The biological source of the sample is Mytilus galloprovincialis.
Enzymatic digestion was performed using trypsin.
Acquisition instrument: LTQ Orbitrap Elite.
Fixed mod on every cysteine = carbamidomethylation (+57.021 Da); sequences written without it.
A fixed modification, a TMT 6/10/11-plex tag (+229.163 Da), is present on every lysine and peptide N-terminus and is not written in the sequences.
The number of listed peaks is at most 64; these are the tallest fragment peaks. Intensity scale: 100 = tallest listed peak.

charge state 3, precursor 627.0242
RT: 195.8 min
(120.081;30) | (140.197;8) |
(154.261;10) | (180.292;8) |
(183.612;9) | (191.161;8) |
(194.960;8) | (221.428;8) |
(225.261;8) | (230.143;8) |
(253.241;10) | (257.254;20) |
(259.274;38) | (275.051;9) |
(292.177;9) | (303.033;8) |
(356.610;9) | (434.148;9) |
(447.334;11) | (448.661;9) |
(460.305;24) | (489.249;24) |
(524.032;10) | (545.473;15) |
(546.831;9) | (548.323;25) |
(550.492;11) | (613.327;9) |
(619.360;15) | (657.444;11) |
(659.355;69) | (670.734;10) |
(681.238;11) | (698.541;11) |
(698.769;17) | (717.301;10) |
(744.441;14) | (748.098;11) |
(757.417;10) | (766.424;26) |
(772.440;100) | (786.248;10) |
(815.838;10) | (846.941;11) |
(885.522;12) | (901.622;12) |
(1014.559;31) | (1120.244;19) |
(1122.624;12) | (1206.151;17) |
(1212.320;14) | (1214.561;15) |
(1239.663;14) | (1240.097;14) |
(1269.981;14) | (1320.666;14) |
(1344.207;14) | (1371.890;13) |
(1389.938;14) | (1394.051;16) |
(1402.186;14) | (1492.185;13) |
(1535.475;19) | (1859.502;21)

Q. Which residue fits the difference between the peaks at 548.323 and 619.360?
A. Peak-to-peak difference 71.037; matches alanine (A), residue mass 71.037.

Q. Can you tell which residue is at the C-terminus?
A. That is lysine (K).

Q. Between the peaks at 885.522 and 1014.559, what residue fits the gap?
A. Difference 129.037, in line with glutamate (E) (residue mass 129.043).

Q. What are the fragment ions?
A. immonium F at 120.081; b3 at 489.249; y3 at 548.323; y4 at 619.360; b5 at 659.355; a6 at 744.441; y5 at 766.424; b6 at 772.440; b7 at 885.522; b8 at 1014.559

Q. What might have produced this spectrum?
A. GSDIGILEVFAGDK - 99%

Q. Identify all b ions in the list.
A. b3, b5, b6, b7 and b8.

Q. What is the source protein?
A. Uncharacterized protein (MGAL_10B032120, A0A8B6CYA5), residues 778 to 791.

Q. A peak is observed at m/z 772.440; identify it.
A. Peak m/z 772.440 -> b6: the first 6 residues (GSDIGI), charge 1+.

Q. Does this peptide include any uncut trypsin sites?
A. Count: 0.